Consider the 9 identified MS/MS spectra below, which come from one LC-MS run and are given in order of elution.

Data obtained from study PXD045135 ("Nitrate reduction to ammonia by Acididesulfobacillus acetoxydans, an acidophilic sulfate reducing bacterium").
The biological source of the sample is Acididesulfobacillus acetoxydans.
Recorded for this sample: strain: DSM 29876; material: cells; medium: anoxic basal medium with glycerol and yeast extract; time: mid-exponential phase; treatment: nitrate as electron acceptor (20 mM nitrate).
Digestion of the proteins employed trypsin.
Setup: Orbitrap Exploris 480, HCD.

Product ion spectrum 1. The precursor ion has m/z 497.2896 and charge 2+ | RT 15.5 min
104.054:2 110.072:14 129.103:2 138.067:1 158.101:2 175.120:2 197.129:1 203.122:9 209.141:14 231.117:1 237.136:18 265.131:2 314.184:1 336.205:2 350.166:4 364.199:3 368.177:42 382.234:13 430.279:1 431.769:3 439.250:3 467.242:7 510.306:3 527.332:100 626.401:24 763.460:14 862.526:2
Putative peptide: MVHVPVVGR (firm, 99%)
Theoretical neutral mass: 992.5590 Da | Protein: LexA repressor (lexA, A0A8S0WPI3) | Observed mass: 992.565 Da | Order not fixed by the main ion series: V6-G8
Explained peaks:
m/z 527.332: y5
m/z 368.177: b3
m/z 626.401: y6
m/z 237.136: int(VH)
m/z 763.460: y7
m/z 209.141: int(VH-28)
m/z 110.072: imm. H
m/z 382.234: y7^2
m/z 203.122: a2
m/z 467.242: b4
m/z 350.166: b3-18
m/z 439.250: a4
m/z 510.306: y5-17
m/z 431.769: y8^2
m/z 175.120: y1
m/z 104.054: imm. M
m/z 336.205: int(VHV)
m/z 862.526: y8
m/z 231.117: b2
m/z 197.129: int(VP)
m/z 314.184: y3-17
m/z 430.279: y4

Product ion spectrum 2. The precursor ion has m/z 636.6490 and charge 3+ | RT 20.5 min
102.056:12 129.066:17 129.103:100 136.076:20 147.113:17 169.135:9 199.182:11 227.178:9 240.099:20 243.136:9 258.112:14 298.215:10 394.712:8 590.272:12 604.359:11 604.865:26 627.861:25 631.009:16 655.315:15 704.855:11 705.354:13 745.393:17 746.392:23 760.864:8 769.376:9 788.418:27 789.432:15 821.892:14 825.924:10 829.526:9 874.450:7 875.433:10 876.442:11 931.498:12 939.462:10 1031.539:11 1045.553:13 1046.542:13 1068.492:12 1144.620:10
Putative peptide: EQLEVLQEGFEHNHAK (good, 90%)
Theoretical neutral mass: 1906.9173 Da | Protein: Cystathionine beta-lyase protein involved in aluminum resistance (DEACI_2612, A0A8S0WZG9) | Observed mass: 1906.925 Da | Order not fixed by the main ion series: E1-Q2, L6-Q7, G9-A15
Explained peaks:
m/z 129.103: y1-18
m/z 240.099: b2-18
m/z 147.113: y1
m/z 655.315: y11^2
m/z 258.112: b2
m/z 705.354: y12^2 M+1
m/z 102.056: a1
m/z 1068.492: y9
m/z 590.272: y10-17^2
m/z 704.855: y12^2
m/z 939.462: y8
m/z 825.924: y14^2
m/z 769.376: y13^2
m/z 760.864: y13-17^2

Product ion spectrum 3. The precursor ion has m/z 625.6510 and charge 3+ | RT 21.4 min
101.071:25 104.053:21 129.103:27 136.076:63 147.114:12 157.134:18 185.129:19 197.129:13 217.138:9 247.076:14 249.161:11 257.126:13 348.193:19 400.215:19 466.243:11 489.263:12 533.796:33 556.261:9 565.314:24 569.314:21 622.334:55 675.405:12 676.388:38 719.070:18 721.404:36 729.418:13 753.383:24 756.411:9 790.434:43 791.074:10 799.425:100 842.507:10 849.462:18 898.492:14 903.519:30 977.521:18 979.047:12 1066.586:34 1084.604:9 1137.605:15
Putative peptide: MDYNPGLTTIDEKIHK (good, 90%)
Theoretical neutral mass: 1873.9244 Da | Protein: MTH1187/YkoF-like (DEACI_2436, A0A8S0W3K0) | Observed mass: 1873.931 Da | Order not fixed by the main ion series: M1-D2, Y3-N4, P5-L7, T8-H15
Explained peaks:
m/z 136.076: imm. Y
m/z 676.388: y12^2
m/z 1066.586: y9-18
m/z 533.796: y9-18^2
m/z 129.103: y1-18
m/z 104.053: imm. M
m/z 247.076: b2
m/z 147.114: y1
m/z 1084.604: y9
Likely also present: HGASLVGVQQVPLEDTPK (3+, m/z 625.67): b5 466.243, b6 565.314, b7 622.334, b8 721.404, y7 799.425, b9 849.462, y8 898.492, b10 977.521

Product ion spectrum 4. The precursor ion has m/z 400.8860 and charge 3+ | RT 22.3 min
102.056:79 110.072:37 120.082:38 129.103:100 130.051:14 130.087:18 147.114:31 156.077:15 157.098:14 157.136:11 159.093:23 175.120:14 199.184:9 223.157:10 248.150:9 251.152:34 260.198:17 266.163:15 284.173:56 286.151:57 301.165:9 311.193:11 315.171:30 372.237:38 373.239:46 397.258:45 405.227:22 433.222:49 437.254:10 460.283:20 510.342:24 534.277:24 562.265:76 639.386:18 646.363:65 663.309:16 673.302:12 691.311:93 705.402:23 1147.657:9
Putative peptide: (+42.01)-SRFEEILHK (firm, 99%)
Theoretical neutral mass: 1199.6299 Da | Protein: Aldolase-type TIM barrel (DEACI_4105, A0A8S0WIE4) | Observed mass: 1199.636 Da | Order not fixed by the main ion series: none
Explained peaks:
m/z 129.103: y1-18
m/z 691.311: b5
m/z 102.056: a1
m/z 562.265: b4
m/z 286.151: b2
m/z 284.173: y2
m/z 433.222: b3
m/z 397.258: y3
m/z 120.082: imm. F
m/z 110.072: imm. H
m/z 251.152: int(LH)
m/z 147.114: y1
m/z 510.342: y4
m/z 405.227: a3
m/z 639.386: y5
m/z 130.087: y1-17
m/z 663.309: a5
m/z 266.163: y2-18
m/z 130.051: b1
m/z 673.302: b5-18
m/z 311.193: y5-18^2
m/z 223.157: int(LH-28)

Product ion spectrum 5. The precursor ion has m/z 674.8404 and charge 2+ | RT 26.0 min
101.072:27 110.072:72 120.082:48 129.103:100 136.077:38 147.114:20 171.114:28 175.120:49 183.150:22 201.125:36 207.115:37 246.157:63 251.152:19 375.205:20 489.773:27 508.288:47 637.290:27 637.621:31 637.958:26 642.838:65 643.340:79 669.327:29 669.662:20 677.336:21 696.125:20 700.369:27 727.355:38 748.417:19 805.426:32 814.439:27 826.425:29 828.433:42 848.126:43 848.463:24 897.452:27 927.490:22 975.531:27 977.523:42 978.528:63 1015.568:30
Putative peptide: AM(+15.99)DPLKELMER (good, 90%)
Theoretical neutral mass: 1347.6527 Da | Protein: Peptidase M29 aminopeptidase II (DEACI_1959, A0A8S0W925) | Observed mass: 1347.666 Da | Order not fixed by the main ion series: A1-D3, P4-L5, E7-E10
Explained peaks:
m/z 643.340: precursor-64^2 M+1
m/z 642.838: precursor-64^2
m/z 175.120: y1
m/z 508.288: y8^2
m/z 805.426: y6
m/z 1015.568: y8
m/z 897.452: b8-17
m/z 677.336: y5

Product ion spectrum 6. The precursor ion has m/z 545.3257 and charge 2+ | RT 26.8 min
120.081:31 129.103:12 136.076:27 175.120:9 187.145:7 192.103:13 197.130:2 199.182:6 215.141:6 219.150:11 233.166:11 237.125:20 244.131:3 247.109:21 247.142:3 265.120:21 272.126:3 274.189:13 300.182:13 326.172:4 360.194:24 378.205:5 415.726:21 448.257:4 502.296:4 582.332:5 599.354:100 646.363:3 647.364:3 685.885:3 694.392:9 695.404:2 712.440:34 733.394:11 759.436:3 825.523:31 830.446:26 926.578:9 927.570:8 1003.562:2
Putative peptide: YTILPVEVR (firm, 99%)
Theoretical neutral mass: 1088.6230 Da | Protein: Type II secretion system protein E (DEACI_1506, A0A8S0VX44) | Observed mass: 1088.637 Da | Order not fixed by the main ion series: V6-E7
Explained peaks:
m/z 599.354: y5
m/z 712.440: y6
m/z 825.523: y7
m/z 136.076: imm. Y
m/z 360.194: b3-18
m/z 247.109: b2-18
m/z 265.120: b2
m/z 237.125: a2
m/z 300.182: y5^2
m/z 274.189: y2
m/z 175.120: y1
m/z 926.578: y8
m/z 187.145: int(TI-28)
m/z 215.141: int(TI)
m/z 582.332: y5-17
m/z 378.205: b3
m/z 502.296: y4
m/z 326.172: int(PVE)
m/z 197.130: int(PV)

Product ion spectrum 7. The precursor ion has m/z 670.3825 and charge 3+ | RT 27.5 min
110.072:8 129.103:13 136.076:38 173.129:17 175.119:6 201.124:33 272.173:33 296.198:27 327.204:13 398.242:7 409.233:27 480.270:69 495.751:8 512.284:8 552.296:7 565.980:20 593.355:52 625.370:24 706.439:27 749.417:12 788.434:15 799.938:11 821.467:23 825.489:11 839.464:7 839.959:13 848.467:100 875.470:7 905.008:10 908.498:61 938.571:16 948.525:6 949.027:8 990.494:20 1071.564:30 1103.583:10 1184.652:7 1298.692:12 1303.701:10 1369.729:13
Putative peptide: LSIPTKANLYSDLIAHPR (firm, 99%)
Theoretical neutral mass: 2008.1106 Da | Protein: fructose-bisphosphate aldolase (DEACI_0562, A0A8S0WYF7) | Observed mass: 2008.126 Da | Order not fixed by the main ion series: none
Explained peaks:
m/z 848.467: y15^2
m/z 480.270: y4
m/z 908.498: y8
m/z 593.355: y5
m/z 136.076: imm. Y
m/z 272.173: y2
m/z 201.124: b2
m/z 1071.564: y9
m/z 409.233: y3
m/z 296.198: b3-18
m/z 706.439: y6
m/z 625.370: int(PTKANL)
m/z 821.467: y7
m/z 565.980: y15^3
m/z 173.129: a2
m/z 938.571: b9
m/z 327.204: int(PTK)
m/z 839.959: y15-17^2
m/z 1369.729: y12
m/z 749.417: y13^2
m/z 1298.692: y11
m/z 825.489: b8
m/z 799.938: y14^2
m/z 1303.701: b12
m/z 905.008: y16^2
m/z 110.072: imm. H
m/z 949.027: y17^2 M+1
m/z 512.284: int(PTKAN)
m/z 839.464: y15-18^2
m/z 1184.652: y10
m/z 398.242: int(PTKA)
m/z 948.525: y17^2
m/z 175.119: y1

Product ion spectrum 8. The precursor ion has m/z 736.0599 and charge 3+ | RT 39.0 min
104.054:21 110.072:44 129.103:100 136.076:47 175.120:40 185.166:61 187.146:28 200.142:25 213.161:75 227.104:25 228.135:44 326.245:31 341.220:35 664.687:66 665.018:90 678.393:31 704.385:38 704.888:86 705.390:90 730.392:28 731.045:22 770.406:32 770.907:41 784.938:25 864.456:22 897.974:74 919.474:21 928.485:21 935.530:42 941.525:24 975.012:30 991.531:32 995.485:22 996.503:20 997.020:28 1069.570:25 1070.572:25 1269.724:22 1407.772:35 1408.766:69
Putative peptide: TIHQELSGELYSAVKEFVR (good, 90%)
Theoretical neutral mass: 2205.1430 Da | Protein: Restriction endonuclease type II-like (DEACI_1075, A0A8S0WEW8) | Observed mass: 2205.158 Da | Order not fixed by the main ion series: T1-I2, H3-E9, L10-Y11, S12-V14, K15-V18
Explained peaks:
m/z 136.076: imm. Y
m/z 110.072: imm. H
m/z 935.530: y8
m/z 175.120: y1
m/z 704.385: b6-18
m/z 678.393: y5
m/z 187.146: a2
m/z 730.392: precursor-17^3
m/z 995.485: b9
m/z 919.474: y16-17^2
m/z 996.503: y17^2

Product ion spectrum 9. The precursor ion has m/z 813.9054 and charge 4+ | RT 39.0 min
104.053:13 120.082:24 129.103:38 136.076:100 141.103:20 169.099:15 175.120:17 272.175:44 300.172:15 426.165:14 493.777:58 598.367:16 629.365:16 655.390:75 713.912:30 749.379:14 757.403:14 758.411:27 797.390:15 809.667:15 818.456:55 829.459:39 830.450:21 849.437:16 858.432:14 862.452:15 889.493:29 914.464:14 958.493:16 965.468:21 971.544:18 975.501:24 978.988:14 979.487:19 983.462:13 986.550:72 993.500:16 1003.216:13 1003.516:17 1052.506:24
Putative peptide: IWTYKDGKPWYFLEEM(+15.99)YPAYGNLVPR (good, 90%)
Theoretical neutral mass: 3251.5790 Da | Protein: succinate dehydrogenase (DEACI_2530, A0A8S0X5Q6) | Observed mass: 3251.592 Da | Order not fixed by the main ion series: I1-W2, T3-E14, N22-V24
Explained peaks:
m/z 136.076: imm. Y
m/z 655.390: y6
m/z 986.550: y9
m/z 493.777: y9^2
m/z 818.456: y7
m/z 272.175: y2
m/z 889.493: y8
m/z 120.082: imm. F
m/z 975.501: b8-17
m/z 1052.506: b16^2
m/z 141.103: int(PA-28)
m/z 979.487: b15^2 M+1
m/z 175.120: y1
m/z 598.367: y5
m/z 169.099: int(PA)
m/z 300.172: b2
m/z 978.988: b15^2
m/z 914.464: b14^2
m/z 104.053: imm. M